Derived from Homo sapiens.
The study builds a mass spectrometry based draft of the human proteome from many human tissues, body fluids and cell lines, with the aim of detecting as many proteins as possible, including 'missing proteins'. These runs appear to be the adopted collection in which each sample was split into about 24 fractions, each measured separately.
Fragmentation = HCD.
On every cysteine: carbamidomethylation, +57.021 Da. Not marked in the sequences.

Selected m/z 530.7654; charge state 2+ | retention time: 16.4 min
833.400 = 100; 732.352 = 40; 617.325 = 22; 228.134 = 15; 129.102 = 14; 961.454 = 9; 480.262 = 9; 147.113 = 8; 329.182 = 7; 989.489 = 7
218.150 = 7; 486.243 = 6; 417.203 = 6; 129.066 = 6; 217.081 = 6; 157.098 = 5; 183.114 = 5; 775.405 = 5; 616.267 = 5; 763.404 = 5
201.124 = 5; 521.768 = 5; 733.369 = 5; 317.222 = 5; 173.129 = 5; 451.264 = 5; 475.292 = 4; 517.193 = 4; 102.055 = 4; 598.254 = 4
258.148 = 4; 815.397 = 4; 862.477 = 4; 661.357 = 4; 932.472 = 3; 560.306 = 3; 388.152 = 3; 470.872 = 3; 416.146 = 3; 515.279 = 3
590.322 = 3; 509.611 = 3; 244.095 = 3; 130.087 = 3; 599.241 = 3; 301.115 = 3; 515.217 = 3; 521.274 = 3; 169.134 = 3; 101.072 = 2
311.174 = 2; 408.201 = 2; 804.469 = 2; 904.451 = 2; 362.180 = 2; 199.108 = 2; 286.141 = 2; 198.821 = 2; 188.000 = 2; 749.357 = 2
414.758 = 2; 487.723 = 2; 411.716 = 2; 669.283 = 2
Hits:
- AGVTDGNEVAK - high
Elemental formula: C43H73N13O18
Calculated mass: 1059.5197 Da
Error: -3.2 ppm
Intensity explained: 68%
Protein match: Adenosine 5'-monophosphoramidase HINT2 (HINT2, Q9BX68)
What each peak is:
m/z 101.072: a2+
m/z 102.055: imm. E
m/z 129.066: b2+
m/z 129.102: y1-H2O+
m/z 130.087: y1-NH3+
m/z 147.113: y1+
m/z 157.098: internal GV
m/z 201.124: y2-NH3+
m/z 217.081: internal TD
m/z 218.150: y2+
m/z 228.134: b3+
m/z 244.095: internal NE
m/z 301.115: internal GNE
m/z 311.174: b4-H2O+
m/z 317.222: y3+
m/z 329.182: b4+
m/z 408.201: y8-H2O++
m/z 417.203: y8++
m/z 486.243: y10-H2O++
m/z 560.306: y5+
m/z 617.325: y6+
m/z 732.352: y7+
m/z 815.397: y8-H2O+
m/z 833.400: y8+
m/z 932.472: y9+
m/z 989.489: y10+